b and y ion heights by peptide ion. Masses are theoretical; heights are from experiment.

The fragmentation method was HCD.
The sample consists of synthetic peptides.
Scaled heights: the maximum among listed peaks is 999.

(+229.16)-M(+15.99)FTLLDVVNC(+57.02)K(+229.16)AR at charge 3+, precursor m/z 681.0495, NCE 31
175.119;143 (y1)
246.156;24 (y2)
302.211;12 (y3++)
377.206;83 (b1)
382.226;24 (y4++)
439.247;36 (y5++)
488.782;36 (y6++)
524.274;24 (b2)
538.316;999 (y7++)
595.829;24 (y8++)
625.322;36 (b3)
652.371;36 (y9++)
708.913;71 (y10++)
738.406;71 (b4)
759.437;36 (y11++)
763.445;48 (y4)
832.971;59 (y12++)
851.490;12 (b5)
877.488;59 (y5)
934.015;24 (b12++)
966.517;190 (b6)
976.556;48 (y6)
1065.585;24 (b7)
1075.624;12 (y7)
1190.651;24 (y8)

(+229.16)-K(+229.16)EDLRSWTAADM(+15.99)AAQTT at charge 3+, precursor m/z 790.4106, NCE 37
120.066;200 (y1)
221.113;254 (y2)
349.172;36 (y3)
358.739;36 (b2++)
416.252;236 (b3++)
550.845;54 (b5++)
587.428;36 (b1)
687.401;36 (b7++)
716.471;36 (b2)
737.925;91 (b8++)
773.443;127 (b9++)
808.962;127 (b10++)
831.498;490 (b3)
866.475;999 (b11++)
939.993;163 (b12++)
975.511;73 (b13++)
1011.030;73 (b14++)

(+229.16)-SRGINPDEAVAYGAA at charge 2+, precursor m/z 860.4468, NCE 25
161.092;50 (y2)
218.114;60 (y3)
381.177;140 (y4)
452.214;70 (y5)
473.303;20 (b2)
485.269;230 (b7++)
549.791;130 (b8++)
551.282;20 (y6)
585.309;270 (b9++)
622.320;10 (y7)
634.843;549 (b10++)
643.409;30 (b4)
670.362;999 (b11++)
751.362;30 (y8)
751.894;509 (b12++)
757.452;100 (b5)
780.404;579 (b13++)
815.923;639 (b14++)
963.442;20 (y10)
969.531;110 (b7)
1098.574;40 (b8)
1169.611;60 (b9)
1268.680;90 (b10)
1339.717;110 (b11)
1502.780;10 (b12)

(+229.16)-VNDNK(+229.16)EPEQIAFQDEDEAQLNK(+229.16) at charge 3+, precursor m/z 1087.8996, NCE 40
329.239;440 (b1)
376.276;769 (y1)
443.282;200 (b2)
490.319;769 (y2)
515.308;130 (b5++)
558.308;999 (b3)
579.830;500 (b6++)
603.403;559 (y3)
628.356;100 (b7++)
672.351;190 (b4)
692.877;509 (b8++)
731.461;290 (y4)
756.907;679 (b9++)
802.498;250 (y5)
813.449;260 (b10++)
848.967;140 (b11++)
922.501;20 (b12++)
931.541;210 (y6)
939.476;30 (y14++)
986.531;70 (b13++)
1029.609;150 (b5)
1044.044;20 (b14++)
1046.568;110 (y7)
1158.652;300 (b6)
1175.611;100 (y8)
1230.600;50 (b17++)
1290.637;70 (y9)
1384.747;80 (b8)
1418.696;20 (y10)
1512.806;80 (b9)
1565.765;20 (y11)
1636.802;50 (y12)

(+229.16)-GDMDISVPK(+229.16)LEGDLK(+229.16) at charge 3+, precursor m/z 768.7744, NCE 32
376.276;111 (y1)
402.219;222 (b2)
489.360;444 (y2)
648.286;444 (b4)
661.408;222 (y4)
679.426;999 (y8++)
701.394;222 (b9++)
728.961;111 (y9++)
757.936;111 (b10++)
772.477;222 (y10++)
790.451;111 (y5)
822.458;222 (b11++)
829.019;555 (y11++)
848.402;222 (b6)
908.482;555 (b13++)
947.471;222 (b7)
952.052;111 (y13++)

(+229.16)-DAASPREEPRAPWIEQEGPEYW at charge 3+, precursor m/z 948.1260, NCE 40
205.097;999 (y1)
345.197;979 (b1)
368.160;709 (y2)
414.232;420 (b6++)
416.234;440 (b2)
478.754;190 (b7++)
487.271;599 (b3)
543.275;729 (b8++)
574.303;639 (b4)
591.801;30 (b9++)
594.256;70 (y4)
669.852;190 (b10++)
671.356;30 (b5)
705.370;30 (b11++)
753.897;30 (b12++)
827.457;40 (b6)
846.936;70 (b13++)
903.478;50 (b14++)
956.500;50 (b7)
968.000;180 (b15++)
1032.029;60 (b16++)
1085.542;160 (b8)
1096.550;110 (b17++)
1125.061;120 (b18++)
1173.587;20 (b19++)
1238.109;60 (b20++)
1249.590;60 (y21++)
1757.828;40 (y14)

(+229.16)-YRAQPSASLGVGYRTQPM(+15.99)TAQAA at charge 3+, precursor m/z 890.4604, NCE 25
161.092;166 (y2)
289.151;222 (y3)
360.188;56 (y4)
461.235;28 (y5)
502.280;28 (b7++)
545.796;83 (b8++)
602.338;194 (b9++)
630.849;194 (b10++)
680.383;416 (b11++)
705.324;333 (y7)
708.893;111 (b12++)
790.425;83 (b13++)
868.476;166 (b14++)
919.000;83 (b15++)
983.029;999 (b16++)
1105.073;139 (b18++)
1155.597;139 (b19++)
1191.115;555 (b20++)
1255.145;194 (b21++)
1310.616;56 (y12)

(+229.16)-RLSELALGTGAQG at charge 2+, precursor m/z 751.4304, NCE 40
204.098;320 (y2)
275.135;40 (y3)
332.156;10 (y4)
386.271;200 (b1)
433.204;10 (y5)
450.279;999 (b6++)
490.226;10 (y6)
499.355;40 (b2)
506.821;420 (b7++)
535.332;709 (b8++)
585.856;250 (b9++)
614.367;410 (b10++)
649.885;60 (b11++)
715.430;490 (b4)
828.514;350 (b5)
899.551;689 (b6)
1012.635;160 (b7)
1069.657;180 (b8)
1170.704;30 (b9)
1227.726;130 (b10)
1298.763;30 (b11)

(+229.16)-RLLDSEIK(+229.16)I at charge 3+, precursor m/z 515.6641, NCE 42
132.102;80 (y1)
193.639;160 (b1++)
250.181;50 (b2++)
306.723;70 (b3++)
364.237;999 (b4++)
407.753;110 (b5++)
472.274;430 (b6++)
489.360;729 (y2)
499.355;30 (b2)
528.816;80 (b7++)
602.444;260 (y3)
612.439;60 (b3)
727.466;190 (b4)
731.486;70 (y4)
814.498;30 (b5)
818.518;230 (y5)
933.545;30 (y6)
943.541;240 (b6)
1056.625;60 (b7)

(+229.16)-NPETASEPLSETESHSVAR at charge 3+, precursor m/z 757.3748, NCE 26
175.119;60 (y1)
246.156;40 (y2)
328.677;50 (y6++)
344.213;90 (b1)
345.224;50 (y3)
393.199;30 (y7++)
432.257;120 (y4)
443.723;100 (y8++)
551.760;160 (y10++)
569.315;90 (y5)
570.308;110 (b3)
656.347;180 (y6)
656.828;999 (y12++)
671.356;60 (b4)
721.350;40 (y13++)
742.393;200 (b5)
764.866;30 (y14++)
785.390;130 (y7)
829.425;130 (b6)
886.438;200 (y8)
958.468;819 (b7)
963.956;90 (y18++)
1015.480;110 (y9)
1048.503;40 (b18++)
1102.512;300 (y10)
1168.605;80 (b9)
1215.596;40 (y11)
1312.649;190 (y12)

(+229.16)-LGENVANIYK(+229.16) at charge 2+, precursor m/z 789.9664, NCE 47
343.254;460 (b1)
376.276;330 (y1)
400.276;330 (b2)
529.318;609 (b3)
539.339;260 (y2)
643.361;999 (b4)
652.423;60 (y3)
742.430;320 (b5)
766.466;30 (y4)
813.467;190 (b6)
837.503;30 (y5)
927.510;190 (b7)
936.572;10 (y6)

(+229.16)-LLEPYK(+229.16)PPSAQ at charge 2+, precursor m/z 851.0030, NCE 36
147.076;30 (y1)
218.114;20 (y2)
343.254;539 (b1)
402.198;100 (y4)
456.338;450 (b2)
499.251;999 (y5)
558.816;10 (y8++)
585.381;939 (b3)
601.881;599 (b6++)
650.407;70 (b7++)
682.434;70 (b4)
742.450;170 (b9++)
777.968;80 (b10++)
845.497;160 (b5)
856.509;170 (y6)
1116.625;320 (y8)
1202.755;120 (b6)
1245.668;60 (y9)
1358.752;40 (y10)

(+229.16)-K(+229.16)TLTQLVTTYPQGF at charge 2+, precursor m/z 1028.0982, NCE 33
166.086;60 (y1)
223.108;10 (y2)
351.166;100 (y3)
448.219;999 (y4)
587.428;90 (b1)
611.282;130 (y5)
621.913;729 (b7++)
672.437;300 (b8++)
688.476;40 (b2)
722.961;110 (b9++)
801.560;50 (b3)
804.492;20 (b10++)
902.608;50 (b4)
1030.666;110 (b5)
1143.750;140 (b6)
1242.819;130 (b7)
1343.866;60 (b8)
1444.914;40 (b9)
1607.977;20 (b10)

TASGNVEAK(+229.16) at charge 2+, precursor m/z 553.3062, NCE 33
173.092;120 (b2)
376.276;200 (y1)
431.188;20 (b5)
447.313;529 (y2)
576.355;999 (y3)
675.424;230 (y4)
789.467;70 (y5)
846.488;140 (y6)
933.520;110 (y7)